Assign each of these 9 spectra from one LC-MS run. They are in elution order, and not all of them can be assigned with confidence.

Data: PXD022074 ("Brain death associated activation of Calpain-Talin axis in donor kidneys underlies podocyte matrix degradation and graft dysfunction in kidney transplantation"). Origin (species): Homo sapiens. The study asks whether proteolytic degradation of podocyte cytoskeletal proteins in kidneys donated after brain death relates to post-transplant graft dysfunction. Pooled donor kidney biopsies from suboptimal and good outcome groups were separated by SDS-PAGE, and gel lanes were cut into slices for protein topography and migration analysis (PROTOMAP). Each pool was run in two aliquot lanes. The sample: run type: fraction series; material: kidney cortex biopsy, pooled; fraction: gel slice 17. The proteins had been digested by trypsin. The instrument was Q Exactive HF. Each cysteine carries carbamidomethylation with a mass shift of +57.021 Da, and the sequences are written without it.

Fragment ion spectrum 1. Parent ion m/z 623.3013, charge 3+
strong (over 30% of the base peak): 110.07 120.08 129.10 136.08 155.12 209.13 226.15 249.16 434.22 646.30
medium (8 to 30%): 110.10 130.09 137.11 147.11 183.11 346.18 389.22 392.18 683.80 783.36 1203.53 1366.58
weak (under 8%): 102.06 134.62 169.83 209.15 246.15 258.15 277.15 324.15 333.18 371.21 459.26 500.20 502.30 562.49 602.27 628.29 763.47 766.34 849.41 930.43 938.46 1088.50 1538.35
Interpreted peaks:
- 147.11: y1
- 333.18: y3
- 434.22: y4
- 646.30: y6
- 783.36: y7
- 392.18: y7 2+
- 930.43: y8
- 1088.50: y10
- 1203.53: y11
- 602.27: y11 2+
- 1366.58: y12
- 683.80: y12 2+
- 226.15: b2
- 389.22: b3
- 502.30: b4
- 938.46: b8
- 129.10: y1-H2O
- 130.09: y1-NH3
- 258.15: y2-H2O
- 628.29: y6-H2O
- 766.34: y7-NH3
- 209.13: b2-NH3
- 371.21: b3-H2O
- 849.41: b7-H2O
- 249.16: int(YI-CO)
- 277.15: int(YI)
- 500.20: int(PDTGE)
- 102.06: immonium E
- 110.07: immonium H
- 120.08: immonium F
- 136.08: immonium Y
Ranked matches:
1. [Delta:H(2)C(2)]-AKYIYDSAFHPDTGEK: high
Calculated monoisotopic mass: 1866.8788 Da | Share of listed intensity explained: 82% | Bond coverage: 11 of 15

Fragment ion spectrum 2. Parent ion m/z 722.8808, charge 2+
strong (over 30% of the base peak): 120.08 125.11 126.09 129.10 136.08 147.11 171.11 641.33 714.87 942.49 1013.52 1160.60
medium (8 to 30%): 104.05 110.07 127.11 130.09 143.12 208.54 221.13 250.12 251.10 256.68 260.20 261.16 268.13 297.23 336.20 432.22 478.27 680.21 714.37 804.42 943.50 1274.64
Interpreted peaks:
- 147.11: y1
- 260.20: y2
- 478.27: y4
- 641.33: y5
- 942.49: y8
- 1013.52: y9
- 1160.60: y10
- 1274.64: y11
- 171.11: b1
- 432.22: b3
- 804.42: b7
- 129.10: y1-H2O
- 130.09: y1-NH3
- 268.13: b2-NH3
- 143.12: a1
- 714.37: prec-NH3 2+
- 251.10: int(YS)
- 104.05: immonium M
- 120.08: immonium F
- 136.08: immonium Y
- 714.87: prec-NH3 2+ isotope
Ranked matches:
1. [Acetyl]-KNFATSLYSMIK: high
Calculated monoisotopic mass: 1443.7432 Da | Share of listed intensity explained: 72% | Bond coverage: 8 of 11

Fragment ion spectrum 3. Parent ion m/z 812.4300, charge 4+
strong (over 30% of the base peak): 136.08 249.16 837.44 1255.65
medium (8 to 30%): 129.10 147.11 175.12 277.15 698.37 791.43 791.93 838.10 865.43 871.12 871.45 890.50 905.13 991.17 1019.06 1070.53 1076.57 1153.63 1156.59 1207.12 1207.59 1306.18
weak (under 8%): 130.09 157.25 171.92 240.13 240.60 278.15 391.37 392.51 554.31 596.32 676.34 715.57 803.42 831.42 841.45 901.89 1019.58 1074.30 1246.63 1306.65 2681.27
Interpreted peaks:
- 175.12: y1
- 791.43: y12 2+
- 890.50: y14 2+
- 1019.06: y16 2+
- 1076.57: y17 2+
- 1156.59: y18 2+
- 1207.12: y19 2+
- 1255.65: y20 2+
- 837.44: y20 3+
- 1306.18: y21 2+
- 871.12: y21 3+
- 277.15: b2
- 1246.63: y20-H2O 2+
- 249.16: a2
- 136.08: immonium Y
- 791.93: y12 2+ isotope
- 871.45: y21 3+ isotope
Ranked matches:
1. YLGSLTTPTCDEKVVWTVFREPIQLHR isolated at M+1: high
Calculated monoisotopic mass: 3244.6703 Da | Share of listed intensity explained: 65% | Bond coverage: 10 of 26

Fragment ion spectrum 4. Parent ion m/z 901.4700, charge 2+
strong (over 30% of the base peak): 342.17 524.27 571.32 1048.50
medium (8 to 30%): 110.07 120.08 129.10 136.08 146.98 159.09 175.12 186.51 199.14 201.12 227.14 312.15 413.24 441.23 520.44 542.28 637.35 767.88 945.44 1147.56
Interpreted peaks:
- 1048.50: y9
- 1147.56: y10
- 227.14: b2
- 342.17: b3
- 441.23: b4
- 542.28: b5
- 129.10: y1-H2O
- 524.27: b5-H2O
- 637.35: b6-H2O
- 199.14: a2
- 413.24: a4
- 201.12: int(VT)
Ranked matches:
1. [Delta:H(2)C(2)]-LSDVTLVPVSCSELEK: low

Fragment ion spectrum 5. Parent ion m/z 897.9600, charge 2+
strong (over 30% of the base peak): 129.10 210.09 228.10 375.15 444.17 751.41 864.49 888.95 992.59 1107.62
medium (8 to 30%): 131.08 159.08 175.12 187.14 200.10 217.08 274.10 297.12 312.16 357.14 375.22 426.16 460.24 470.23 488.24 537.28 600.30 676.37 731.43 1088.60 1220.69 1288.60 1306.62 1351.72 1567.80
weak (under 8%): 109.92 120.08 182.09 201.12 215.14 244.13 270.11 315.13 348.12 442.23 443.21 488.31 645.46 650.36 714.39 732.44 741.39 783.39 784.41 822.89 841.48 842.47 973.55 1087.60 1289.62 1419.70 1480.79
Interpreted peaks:
- 175.12: y1
- 537.28: y4
- 650.36: y5
- 751.41: y6
- 864.49: y7
- 992.59: y8
- 1107.62: y9
- 1220.69: y10
- 1351.72: y11
- 676.37: y11 2+
- 1480.79: y12
- 1567.80: y13
- 784.41: y13 2+
- 228.10: b2
- 315.13: b3
- 444.17: b4
- 210.09: b2-H2O
- 297.12: b3-H2O
- 426.16: b4-H2O
- 200.10: a2
- 888.95: prec-H2O 2+
- 131.08: int(AS-CO)
- 159.08: int(AS)
- 187.14: int(LT-CO)
- 215.14: int(LT)
- 217.08: int(SE)
- 244.13: int(DK)
- 348.12: int(SEM)
- 120.08: immonium F
Ranked matches:
1. [Acetyl]-NASEMIDKLTLTFNR: high
Calculated monoisotopic mass: 1793.8982 Da | Share of listed intensity explained: 57% | Bond coverage: 11 of 14

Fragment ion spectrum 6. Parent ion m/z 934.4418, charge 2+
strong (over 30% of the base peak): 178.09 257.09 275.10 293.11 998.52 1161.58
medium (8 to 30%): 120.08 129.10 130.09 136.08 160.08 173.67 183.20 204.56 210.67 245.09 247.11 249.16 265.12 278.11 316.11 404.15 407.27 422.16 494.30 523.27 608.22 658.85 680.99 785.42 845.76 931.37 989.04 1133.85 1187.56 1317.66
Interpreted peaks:
- 407.27: y3
- 494.30: y4
- 785.42: y6
- 998.52: y8
- 1161.58: y9
- 1317.66: y11
- 293.11: b2
- 422.16: b3
- 608.22: b5
- 129.10: y1-H2O
- 130.09: y1-NH3
- 275.10: b2-H2O
- 404.15: b3-H2O
- 178.09: a1
- 265.12: a2
- 278.11: int(YN)
- 316.11: int(EEG)
- 120.08: immonium F
- 136.08: immonium Y
Ranked matches:
1. [Acetyl]-YSEEGVYNVQYSFIK: high
Calculated monoisotopic mass: 1866.8676 Da | Share of listed intensity explained: 72% | Bond coverage: 9 of 14

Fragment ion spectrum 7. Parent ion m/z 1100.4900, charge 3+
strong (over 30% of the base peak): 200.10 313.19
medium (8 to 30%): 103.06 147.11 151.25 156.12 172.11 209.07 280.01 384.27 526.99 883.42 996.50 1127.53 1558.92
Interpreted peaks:
- 147.11: y1
- 996.50: y8
- 200.10: b2
- 313.19: b3
- 172.11: a2
Ranked matches:
1. QALVNCNWSSFNDETCLMMINMFDKTK isolated at M+2: low
2. QALVNCNWSSFN[Deamidated]DETCLMMINMFDKTK isolated at M+1: very low
3. QALVN[Deamidated]CNWSSFNDETCLMMINMFDKTK isolated at M+1: very low
4. QALVNCN[Deamidated]WSSFNDETCLMMINMFDKTK isolated at M+1: very low
A deamidated peptide is hard to tell from a heavier isotope of the unmodified one.

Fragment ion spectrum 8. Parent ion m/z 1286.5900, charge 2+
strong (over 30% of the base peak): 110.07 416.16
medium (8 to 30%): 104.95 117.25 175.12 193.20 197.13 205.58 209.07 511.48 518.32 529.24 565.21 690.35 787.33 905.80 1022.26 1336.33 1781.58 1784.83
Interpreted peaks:
- 175.12: y1
- 518.32: y4
- 690.35: y6
- 1784.83: y15
- 416.16: b3
- 529.24: b4
- 787.33: b6
- 110.07: immonium H
Ranked matches:
1. DYHIEEGEEVFYQLEGDMVLR isolated at M+1: high
Calculated monoisotopic mass: 2570.1635 Da | Share of listed intensity explained: 55% | Bond coverage: 6 of 20

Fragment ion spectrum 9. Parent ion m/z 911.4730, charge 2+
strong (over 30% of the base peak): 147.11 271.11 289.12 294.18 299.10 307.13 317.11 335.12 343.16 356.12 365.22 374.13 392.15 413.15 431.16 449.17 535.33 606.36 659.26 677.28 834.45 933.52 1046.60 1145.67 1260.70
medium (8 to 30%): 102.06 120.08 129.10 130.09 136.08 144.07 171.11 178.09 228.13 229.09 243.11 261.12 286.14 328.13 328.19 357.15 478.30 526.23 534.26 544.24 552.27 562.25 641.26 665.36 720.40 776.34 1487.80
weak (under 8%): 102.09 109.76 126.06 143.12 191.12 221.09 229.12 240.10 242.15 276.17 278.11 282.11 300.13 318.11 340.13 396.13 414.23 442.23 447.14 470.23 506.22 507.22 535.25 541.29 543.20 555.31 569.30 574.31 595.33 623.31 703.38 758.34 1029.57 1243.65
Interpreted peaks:
- 147.11: y1
- 294.18: y2
- 365.22: y3
- 478.30: y4
- 535.33: y5
- 606.36: y6
- 720.40: y7
- 834.45: y8
- 933.52: y9
- 1046.60: y10
- 1145.67: y11
- 1260.70: y12
- 335.12: b2
- 392.15: b3
- 449.17: b4
- 562.25: b5
- 677.28: b6
- 776.34: b7
- 129.10: y1-H2O
- 130.09: y1-NH3
- 276.17: y2-H2O
- 703.38: y7-NH3
- 1029.57: y10-NH3
- 317.11: b2-H2O
- 374.13: b3-H2O
- 431.16: b4-H2O
- 544.24: b5-H2O
- 659.26: b6-H2O
- 758.34: b7-H2O
- 144.07: a1
- 307.13: a2
- 534.26: a5
- 143.12: int(GL-CO)
- 171.11: int(GL)
- 221.09: int(YG)
- 228.13: int(GGL)
- 229.09: int(NN)
- 229.12: int(LD)
- 242.15: int(AGI)
- 243.11: int(NAG)
- 278.11: int(YGG)
- 286.14: int(GLD)
- 300.13: int(NNA)
- 328.19: int(LDV)
- 343.16: int(GGLD)
- 357.15: int(NNAG)
- 102.06: immonium E
- 120.08: immonium F
- 136.08: immonium Y
Ranked matches:
1. [Acetyl]-EYGGLDVLVNNAGIAFK: moderate